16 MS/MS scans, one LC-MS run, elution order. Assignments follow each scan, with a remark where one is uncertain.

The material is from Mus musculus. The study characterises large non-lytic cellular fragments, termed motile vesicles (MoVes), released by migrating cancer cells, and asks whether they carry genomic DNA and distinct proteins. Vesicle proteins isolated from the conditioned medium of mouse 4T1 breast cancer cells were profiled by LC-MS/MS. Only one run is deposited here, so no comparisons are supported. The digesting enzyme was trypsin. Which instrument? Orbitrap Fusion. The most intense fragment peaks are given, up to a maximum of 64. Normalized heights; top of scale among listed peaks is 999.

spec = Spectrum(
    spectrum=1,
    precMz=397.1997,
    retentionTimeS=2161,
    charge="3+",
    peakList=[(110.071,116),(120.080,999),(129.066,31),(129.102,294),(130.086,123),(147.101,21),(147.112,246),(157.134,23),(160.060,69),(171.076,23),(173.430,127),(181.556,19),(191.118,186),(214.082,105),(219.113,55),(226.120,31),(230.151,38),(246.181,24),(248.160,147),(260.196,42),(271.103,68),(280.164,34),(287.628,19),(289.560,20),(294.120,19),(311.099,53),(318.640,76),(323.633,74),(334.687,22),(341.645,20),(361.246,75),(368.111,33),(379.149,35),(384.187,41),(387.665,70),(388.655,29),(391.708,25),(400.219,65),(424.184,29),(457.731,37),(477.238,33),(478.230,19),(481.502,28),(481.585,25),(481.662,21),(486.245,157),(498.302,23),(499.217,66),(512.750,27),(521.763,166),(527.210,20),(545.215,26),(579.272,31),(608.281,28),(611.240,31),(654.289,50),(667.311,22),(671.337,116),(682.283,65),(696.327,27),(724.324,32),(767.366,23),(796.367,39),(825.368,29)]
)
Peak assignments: 147.112 (y1 +K); 248.160 (y2 +T); 361.246 (y3 +L); 498.302 (y4 +H); 400.219 (y6^2+ +K(cm)D); 457.731 (y7^2+ +D); 486.245 (y8^2+ +G); 521.763 (y9^2+ +A); 219.113 (b2 +FA); 129.102 (y1-H2O); 130.086 (y1-NH3); 230.151 (y2-H2O); 391.708 (y6-NH3^2+); 477.238 (y8-H2O^2+); 512.750 (y9-H2O^2+); 191.118 (a2); 129.066 (AG internal); 110.071 (Imm-H); 120.080 (Imm-F)
Sequence: FAGDK(cm)DHLTK
How sure: 35%
Alternatives: -
Measured neutral mass: 1188.577 Da

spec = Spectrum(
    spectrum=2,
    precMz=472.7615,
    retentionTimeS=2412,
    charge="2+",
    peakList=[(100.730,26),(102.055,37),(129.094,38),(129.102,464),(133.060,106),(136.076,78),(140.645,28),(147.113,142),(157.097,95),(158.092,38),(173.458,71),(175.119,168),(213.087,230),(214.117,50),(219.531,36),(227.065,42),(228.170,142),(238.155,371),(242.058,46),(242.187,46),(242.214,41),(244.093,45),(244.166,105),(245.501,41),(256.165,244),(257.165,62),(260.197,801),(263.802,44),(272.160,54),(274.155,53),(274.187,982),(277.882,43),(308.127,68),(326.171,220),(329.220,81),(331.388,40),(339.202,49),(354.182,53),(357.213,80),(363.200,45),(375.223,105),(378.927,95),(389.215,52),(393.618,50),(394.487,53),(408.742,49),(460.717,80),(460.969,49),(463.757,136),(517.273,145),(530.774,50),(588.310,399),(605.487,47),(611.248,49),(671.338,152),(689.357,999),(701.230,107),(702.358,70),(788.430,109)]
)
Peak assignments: 175.119 (y1 +R); 274.187 (y2 +V); 389.215 (y3 +D); 517.273 (y4 +Q); 588.310 (y5 +A); 689.357 (y6 +T); 788.430 (y7 +V); 157.097 (b1 +(fo)-K); 256.165 (b2 +V); 357.213 (b3 +T); 671.338 (b6 +AQD); 158.092 (y1-NH3); 238.155 (b2-H2O); 339.202 (b3-H2O); 129.102 (a1); 228.170 (a2); 329.220 (a3); 463.757 (precursor-H2O^2+); 244.093 (QD internal); 272.160 (VTA internal)
Sequence: (fo)-KVTAQDVR
How sure: 75%
Alternatives: K(fo)VTAQDVR, 10%
Species: Mus musculus
Measured neutral mass: 943.508 Da

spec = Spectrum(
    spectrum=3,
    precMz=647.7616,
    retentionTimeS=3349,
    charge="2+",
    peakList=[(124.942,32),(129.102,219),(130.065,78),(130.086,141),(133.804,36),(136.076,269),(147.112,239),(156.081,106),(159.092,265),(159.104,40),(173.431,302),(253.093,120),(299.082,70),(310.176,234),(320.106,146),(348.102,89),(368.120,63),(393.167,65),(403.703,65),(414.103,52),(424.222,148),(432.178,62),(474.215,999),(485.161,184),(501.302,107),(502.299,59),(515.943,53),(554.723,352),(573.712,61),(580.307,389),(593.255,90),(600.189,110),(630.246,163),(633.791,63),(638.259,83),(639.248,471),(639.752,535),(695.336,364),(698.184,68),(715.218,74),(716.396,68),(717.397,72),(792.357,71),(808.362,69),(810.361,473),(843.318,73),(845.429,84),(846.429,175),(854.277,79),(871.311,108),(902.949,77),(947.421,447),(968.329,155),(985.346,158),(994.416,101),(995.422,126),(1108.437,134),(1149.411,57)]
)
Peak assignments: 147.112 (y1 +K); 310.176 (y2 +Y); 424.222 (y3 +N); 580.307 (y5 +GV); 695.336 (y6 +N(deam)); 810.361 (y7 +D); 947.421 (y8 +H); 474.215 (y8^2+); 1108.437 (y9 +C(cm)); 554.723 (y9^2+); 348.102 (b2 +WC(cm)); 485.161 (b3 +H); 600.189 (b4 +D); 715.218 (b5 +N(deam)); 871.311 (b7 +GV); 985.346 (b8 +N); 129.102 (y1-H2O); 130.086 (y1-NH3); 792.357 (y7-H2O); 698.184 (b5-NH3); 854.277 (b7-NH3); 968.329 (b8-NH3); 320.106 (a2); 639.248 (precursor-NH3^2+); 253.093 (HD internal); 299.082 (C(cm)H internal); 368.120 (HDN(deam) internal); 136.076 (Imm-Y); 159.092 (Imm-W); 639.752 (precursor-NH3^2+ M+1)
Sequence: WC(cm)HDN(deam)GVNYK
How sure: 99%
Alternatives: -
Theoretical neutral mass: 1293.5084 Da
Intensity explained: 75%
Cleavages seen: 8 of 9
Species: Mus musculus
Measured neutral mass: 1293.509 Da
Order not shown by the fragments: G6-V7

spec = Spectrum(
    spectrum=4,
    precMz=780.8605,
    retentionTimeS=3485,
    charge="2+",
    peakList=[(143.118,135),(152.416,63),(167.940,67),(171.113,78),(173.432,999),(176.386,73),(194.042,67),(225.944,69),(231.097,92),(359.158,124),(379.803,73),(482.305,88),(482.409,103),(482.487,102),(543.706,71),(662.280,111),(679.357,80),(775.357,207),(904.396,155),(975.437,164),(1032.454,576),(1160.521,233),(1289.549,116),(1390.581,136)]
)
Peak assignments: 662.280 (y5); 775.357 (y6 +L); 904.396 (y7 +E); 975.437 (y8 +A); 1032.454 (y9 +G); 1160.521 (y10 +Q); 1289.549 (y11 +E); 1390.581 (y12 +T); 171.113 (b2 +AV); 143.118 (a2); 231.097 (TE internal); 359.158 (TEQ internal)
Sequence: AVTEQGAELS(fo)NEER
How sure: 85%
Alternatives: -
Theoretical neutral mass: 1559.7063 Da
Intensity explained: 53%
Cleavages seen: 8 of 13
Species: Mus musculus
Measured neutral mass: 1559.706 Da
Order not shown by the fragments: A1-V2, S10-R14

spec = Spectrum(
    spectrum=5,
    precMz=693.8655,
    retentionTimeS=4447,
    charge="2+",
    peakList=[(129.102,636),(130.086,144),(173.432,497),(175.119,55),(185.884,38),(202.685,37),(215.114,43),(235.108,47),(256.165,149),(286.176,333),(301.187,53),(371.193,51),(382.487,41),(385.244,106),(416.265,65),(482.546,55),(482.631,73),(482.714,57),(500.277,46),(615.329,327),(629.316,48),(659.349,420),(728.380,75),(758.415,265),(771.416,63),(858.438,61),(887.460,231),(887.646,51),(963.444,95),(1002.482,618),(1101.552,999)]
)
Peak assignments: 175.119 (y1 +R); 416.265 (y4 +ALG); 659.349 (y7 +GGE); 758.415 (y8 +V); 887.460 (y9 +E); 1002.482 (y10 +D); 1101.552 (y11 +V); 286.176 (b2 +VK(cm)); 385.244 (b3 +V); 500.277 (b4 +D); 629.316 (b5 +E); 728.380 (b6 +V); 215.114 (y2-NH3); 371.193 (y8-NH3^2+)
Sequence: VK(cm)VDEVGGEALGR
How sure: 45%
Alternatives: (cm)-VKVDEVGGEALGR, 5%
Measured neutral mass: 1385.716 Da

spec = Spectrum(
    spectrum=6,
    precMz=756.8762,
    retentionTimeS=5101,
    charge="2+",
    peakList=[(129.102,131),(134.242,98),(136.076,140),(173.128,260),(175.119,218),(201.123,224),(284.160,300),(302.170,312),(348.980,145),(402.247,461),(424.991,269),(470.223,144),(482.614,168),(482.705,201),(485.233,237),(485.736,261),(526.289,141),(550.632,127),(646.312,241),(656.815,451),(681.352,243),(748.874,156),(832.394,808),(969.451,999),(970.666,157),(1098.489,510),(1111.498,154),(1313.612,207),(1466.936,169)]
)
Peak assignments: 175.119 (y1 +R); 402.247 (y3 +VQ); 646.312 (y5 +ED); 832.394 (y6 +W); 969.451 (y7 +H); 485.233 (y7^2+); 1098.489 (y8 +E); 656.815 (y10^2+ +TL); 201.123 (b2 +SL); 302.170 (b3 +T); 681.352 (b6 +LEH); 1111.498 (b9 +WED); 284.160 (b3-H2O); 526.289 (b5-H2O); 173.128 (a2); 485.736 (y7^2+ M+1)
Sequence: SLTLEHWEDVQR
How sure: 99%
Alternatives: -
Theoretical neutral mass: 1511.7369 Da
Intensity explained: 73%
Cleavages seen: 8 of 11
Measured neutral mass: 1511.738 Da
Order not shown by the fragments: S1-L2, E8-D9, V10-Q11

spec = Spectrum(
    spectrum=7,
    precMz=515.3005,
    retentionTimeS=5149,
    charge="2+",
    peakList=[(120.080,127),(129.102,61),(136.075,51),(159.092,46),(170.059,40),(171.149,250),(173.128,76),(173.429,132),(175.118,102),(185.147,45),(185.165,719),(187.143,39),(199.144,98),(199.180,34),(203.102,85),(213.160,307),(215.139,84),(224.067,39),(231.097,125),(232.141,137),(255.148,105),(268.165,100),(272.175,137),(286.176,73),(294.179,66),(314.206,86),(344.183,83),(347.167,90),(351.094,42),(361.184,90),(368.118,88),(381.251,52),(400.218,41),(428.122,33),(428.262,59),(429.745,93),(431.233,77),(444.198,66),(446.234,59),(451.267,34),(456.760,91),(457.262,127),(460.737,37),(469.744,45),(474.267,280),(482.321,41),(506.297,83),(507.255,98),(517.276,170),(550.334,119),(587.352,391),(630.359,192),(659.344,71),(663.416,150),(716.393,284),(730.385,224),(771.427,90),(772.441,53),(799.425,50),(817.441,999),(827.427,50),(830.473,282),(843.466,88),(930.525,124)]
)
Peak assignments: 175.118 (y1 +R); 361.184 (y3 +AS(fo)); 474.267 (y4 +I); 587.352 (y5 +I); 294.179 (y5^2+); 716.393 (y6 +E); 817.441 (y7 +T); 930.525 (y8 +L); 213.160 (b2 +VL); 314.206 (b3 +T); 799.425 (y7-H2O); 400.218 (y7-H2O^2+); 456.760 (y8-H2O^2+); 185.165 (a2); 506.297 (precursor-H2O^2+); 187.143 (LT-CO internal); 203.102 (TE-CO internal); 215.139 (LT internal); 231.097 (TE internal); 344.183 (LTE internal); 457.262 (LTEI internal)
Sequence: VLTEIIAS(fo)R
How sure: 90%
Alternatives: -
Theoretical neutral mass: 1028.5866 Da
Intensity explained: 52%
Cleavages seen: 7 of 8
Species: Mus musculus
Measured neutral mass: 1028.586 Da
Order not shown by the fragments: A7-S8

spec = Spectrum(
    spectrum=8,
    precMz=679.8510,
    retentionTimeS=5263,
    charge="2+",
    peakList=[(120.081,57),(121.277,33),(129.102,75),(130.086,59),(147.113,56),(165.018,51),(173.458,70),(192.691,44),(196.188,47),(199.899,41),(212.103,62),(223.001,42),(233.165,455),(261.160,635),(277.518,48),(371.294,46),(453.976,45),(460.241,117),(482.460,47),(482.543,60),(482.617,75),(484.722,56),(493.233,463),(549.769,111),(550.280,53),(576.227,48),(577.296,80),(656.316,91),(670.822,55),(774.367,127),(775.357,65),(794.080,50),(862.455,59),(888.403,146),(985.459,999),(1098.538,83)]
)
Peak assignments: 147.113 (y1 +K); 460.241 (y4 +PES); 774.367 (y7 +AS(fo)Q); 888.403 (y8 +N); 985.459 (y9 +P); 493.233 (y9^2+); 1098.538 (y10 +I); 549.769 (y10^2+); 261.160 (b2 +FL); 129.102 (y1-H2O); 130.086 (y1-NH3); 484.722 (y9-NH3^2+); 233.165 (a2); 212.103 (PN internal); 120.081 (Imm-F)
Sequence: FLIPNAS(fo)QPESK
How sure: 80%
Alternatives: -
Measured neutral mass: 1357.687 Da

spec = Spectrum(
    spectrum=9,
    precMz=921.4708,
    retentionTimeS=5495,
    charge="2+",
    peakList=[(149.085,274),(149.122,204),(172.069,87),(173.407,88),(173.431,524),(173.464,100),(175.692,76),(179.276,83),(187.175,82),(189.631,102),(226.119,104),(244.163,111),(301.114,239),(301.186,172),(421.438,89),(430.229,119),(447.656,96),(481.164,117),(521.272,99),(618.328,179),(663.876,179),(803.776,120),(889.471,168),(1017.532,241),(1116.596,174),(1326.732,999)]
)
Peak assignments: 618.328 (y5); 889.471 (y8 +TAV); 1017.532 (y9 +Q); 1116.596 (y10 +V); 1326.732 (y12 +PL); 663.876 (y12^2+); 172.069 (b2 +NG); 301.114 (b3 +E); 226.119 (QP internal)
Sequence: NGESQPLVQTAVTNIDR
How sure: 90%
Alternatives: -
Theoretical neutral mass: 1840.9279 Da
Intensity explained: 49%
Cleavages seen: 7 of 16
Measured neutral mass: 1840.927 Da
Order not shown by the fragments: N1-G2, S4-Q5, P6-L7, T10-V12, T13-R17

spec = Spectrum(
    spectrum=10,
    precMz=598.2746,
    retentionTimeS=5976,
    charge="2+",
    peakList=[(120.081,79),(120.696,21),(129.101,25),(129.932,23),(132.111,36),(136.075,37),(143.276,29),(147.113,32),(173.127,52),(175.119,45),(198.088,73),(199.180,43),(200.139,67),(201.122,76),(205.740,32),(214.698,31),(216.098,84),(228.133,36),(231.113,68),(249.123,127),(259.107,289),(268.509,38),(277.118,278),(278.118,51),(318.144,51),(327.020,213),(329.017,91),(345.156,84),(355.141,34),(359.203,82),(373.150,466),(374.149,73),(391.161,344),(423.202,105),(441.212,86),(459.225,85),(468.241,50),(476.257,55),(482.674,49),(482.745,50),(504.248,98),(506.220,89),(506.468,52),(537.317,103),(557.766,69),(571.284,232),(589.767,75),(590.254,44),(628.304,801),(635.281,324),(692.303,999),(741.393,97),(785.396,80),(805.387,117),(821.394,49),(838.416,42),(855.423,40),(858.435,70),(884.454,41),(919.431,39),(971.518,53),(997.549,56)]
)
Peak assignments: 175.119 (y1 +R); 423.202 (y3 +TM(ox)); 635.281 (y5 +PD); 318.144 (y5^2+); 692.303 (y6 +G); 805.387 (y7 +I); 919.431 (y8 +N); 277.118 (b2 +(fo)-FT); 391.161 (b3 +N); 504.248 (b4 +I); 359.203 (y3-CH4SO); 571.284 (y5-CH4SO); 628.304 (y6-CH4SO); 741.393 (y7-CH4SO); 259.107 (b2-H2O); 373.150 (b3-H2O); 249.123 (a2); 589.767 (precursor-NH3^2+); 198.088 (TN-H2O internal); 200.139 (NI-CO internal); 216.098 (TN internal); 228.133 (NI internal); 120.081 (Imm-F)
Sequence: (fo)-FTNIGPDTM(ox)R
How sure: 75%
Alternatives: FT(fo)NIGPDTM(ox)R, 15%
Species: Mus musculus
Measured neutral mass: 1194.535 Da

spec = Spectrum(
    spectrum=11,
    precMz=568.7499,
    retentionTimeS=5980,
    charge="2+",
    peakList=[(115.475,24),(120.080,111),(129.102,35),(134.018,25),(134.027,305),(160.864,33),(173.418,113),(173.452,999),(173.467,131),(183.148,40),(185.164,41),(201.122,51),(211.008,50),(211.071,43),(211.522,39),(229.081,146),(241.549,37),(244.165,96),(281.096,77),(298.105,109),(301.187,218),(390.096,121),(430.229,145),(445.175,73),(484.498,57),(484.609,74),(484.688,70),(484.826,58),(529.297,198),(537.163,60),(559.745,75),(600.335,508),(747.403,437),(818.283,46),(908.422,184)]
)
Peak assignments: 244.165 (y2 +PK); 301.187 (y3 +G); 430.229 (y4 +E); 529.297 (y5 +V); 600.335 (y6 +A); 747.403 (y7 +F); 908.422 (y8 +C(cm)); 229.081 (b2 +(fo)-EA); 390.096 (b3 +C(cm)); 537.163 (b4 +F); 129.102 (y1-H2O); 211.071 (b2-H2O); 559.745 (precursor-H2O^2+); 120.080 (Imm-F)
Sequence: (fo)-EAC(cm)FAVEGPK
How sure: 85%
Alternatives: -
Theoretical neutral mass: 1135.4856 Da
Intensity explained: 49%
Cleavages seen: 7 of 9
Species: Bos taurus
Measured neutral mass: 1135.485 Da
Order not shown by the fragments: E1-A2, P9-K10

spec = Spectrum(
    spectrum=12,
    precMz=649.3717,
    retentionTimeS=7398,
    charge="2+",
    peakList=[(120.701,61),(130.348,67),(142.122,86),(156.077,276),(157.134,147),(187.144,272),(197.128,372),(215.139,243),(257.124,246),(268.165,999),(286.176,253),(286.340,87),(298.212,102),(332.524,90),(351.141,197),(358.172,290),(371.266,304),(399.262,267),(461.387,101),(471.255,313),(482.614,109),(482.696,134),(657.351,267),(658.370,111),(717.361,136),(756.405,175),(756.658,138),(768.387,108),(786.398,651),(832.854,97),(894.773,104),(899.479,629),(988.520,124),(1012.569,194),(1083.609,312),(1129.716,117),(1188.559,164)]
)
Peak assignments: 156.077 (y1 +H); 257.124 (y2 +T); 358.172 (y3 +T); 471.255 (y4 +L); 657.351 (y6 +SV); 786.398 (y7 +E); 899.479 (y8 +I); 1012.569 (y9 +L); 1083.609 (y10 +A); 215.139 (b2 +LT); 286.176 (b3 +A); 399.262 (b4 +L); 768.387 (y7-H2O); 197.128 (b2-H2O); 268.165 (b3-H2O); 187.144 (a2); 371.266 (a4); 298.212 (ALI internal)
Sequence: LTALIESVLTTH
How sure: 99%
Alternatives: -
Theoretical neutral mass: 1296.7289 Da
Intensity explained: 73%
Cleavages seen: 9 of 11
Measured neutral mass: 1296.729 Da
Order not shown by the fragments: L1-T2, S7-V8

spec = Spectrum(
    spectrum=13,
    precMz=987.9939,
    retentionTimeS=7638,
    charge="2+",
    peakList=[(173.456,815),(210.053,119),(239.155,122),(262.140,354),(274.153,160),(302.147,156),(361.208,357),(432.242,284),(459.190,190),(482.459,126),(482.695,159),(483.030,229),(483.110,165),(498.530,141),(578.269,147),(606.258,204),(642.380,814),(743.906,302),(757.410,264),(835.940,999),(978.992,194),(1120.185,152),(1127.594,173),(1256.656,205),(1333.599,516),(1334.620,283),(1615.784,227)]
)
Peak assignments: 262.140 (y2 +DK); 361.208 (y3 +V); 432.242 (y4 +A); 642.380 (y6 +PL); 757.410 (y7 +D); 1127.594 (y10 +NQK); 1256.656 (y11 +E); 835.940 (y15^2+); 459.190 (b4); 606.258 (b5 +F); 1333.599 (b11); 978.992 (precursor-H2O^2+); 302.147 (FPG internal)
Sequence: (fo)-EFPGFLENQKDPLAVDK
How sure: 85%
Alternatives: -
Theoretical neutral mass: 1973.9735 Da
Intensity explained: 60%
Cleavages seen: 10 of 16
Species: Mus musculus
Measured neutral mass: 1973.973 Da
Order not shown by the fragments: E1-F2, P3-G4, N8-K10, P12-L13, D16-K17

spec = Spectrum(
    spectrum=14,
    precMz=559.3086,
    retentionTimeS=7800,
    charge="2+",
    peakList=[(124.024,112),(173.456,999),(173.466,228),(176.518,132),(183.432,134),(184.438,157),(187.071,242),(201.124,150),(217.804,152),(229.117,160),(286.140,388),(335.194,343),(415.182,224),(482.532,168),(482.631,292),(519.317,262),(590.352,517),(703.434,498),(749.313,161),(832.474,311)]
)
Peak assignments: 335.194 (y3 +TSK); 519.317 (y5 +AL); 590.352 (y6 +A); 703.434 (y7 +I); 832.474 (y8 +E); 229.117 (b2 +(fo)-SL); 286.140 (b3 +G); 415.182 (b4 +E); 201.124 (a2); 187.071 (GE internal)
Sequence: (fo)-SLGEIAALTSK
How sure: 85%
Alternatives: S(fo)LGEIAALTSK, 5%
Theoretical neutral mass: 1116.6027 Da
Intensity explained: 55%
Cleavages seen: 6 of 10
Species: Mus musculus
Measured neutral mass: 1116.603 Da
Order not shown by the fragments: S1-L2, A7-L8, T9-K11

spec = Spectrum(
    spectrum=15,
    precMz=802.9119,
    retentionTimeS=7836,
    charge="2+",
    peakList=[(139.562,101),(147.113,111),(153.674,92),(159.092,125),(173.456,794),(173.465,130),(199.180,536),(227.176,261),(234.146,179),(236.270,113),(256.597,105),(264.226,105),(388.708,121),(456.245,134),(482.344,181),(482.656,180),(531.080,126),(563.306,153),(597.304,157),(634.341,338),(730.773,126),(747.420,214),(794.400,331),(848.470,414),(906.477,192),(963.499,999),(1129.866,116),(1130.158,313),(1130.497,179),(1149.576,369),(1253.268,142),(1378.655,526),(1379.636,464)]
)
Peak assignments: 147.113 (y1 +K); 234.146 (y2 +S); 563.306 (y5 +S(fo)TL); 634.341 (y6 +A); 747.420 (y7 +L); 848.470 (y8 +T); 963.499 (y9 +D); 1149.576 (y10 +W); 1378.655 (y12 +DN); 227.176 (b2 +LL); 456.245 (b4 +DN); 199.180 (a2); 794.400 (precursor-NH3^2+); 159.092 (Imm-W)
Sequence: LLDNWDTLAS(fo)TLSK
How sure: 60%
Alternatives: LLDNWDTLAST(fo)LSK, 25%
Species: Bos taurus
Measured neutral mass: 1603.809 Da

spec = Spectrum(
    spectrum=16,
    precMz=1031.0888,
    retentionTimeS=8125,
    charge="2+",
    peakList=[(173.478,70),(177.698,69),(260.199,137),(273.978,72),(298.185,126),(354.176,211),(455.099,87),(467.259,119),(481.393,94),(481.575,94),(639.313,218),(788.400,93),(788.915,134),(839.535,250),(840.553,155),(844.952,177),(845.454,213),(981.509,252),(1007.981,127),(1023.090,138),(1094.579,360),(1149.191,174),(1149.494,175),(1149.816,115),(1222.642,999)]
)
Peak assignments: 260.199 (y2 +LK); 839.535 (y7); 298.185 (b2 +(fo)-LR); 639.313 (b5 +PED); 981.509 (b8 +ITQ); 1094.579 (b9 +I); 1222.642 (b10 +Q); 788.400 (b13^2+ +PQQ); 844.952 (b14^2+ +L); 354.176 (QPQ internal); 467.259 (QIQP internal); 845.454 (b14^2+ M+1)
Sequence: (fo)-LRPEDITQIQPQQLLLK
How sure: 80%
Alternatives: -
Measured neutral mass: 2060.163 Da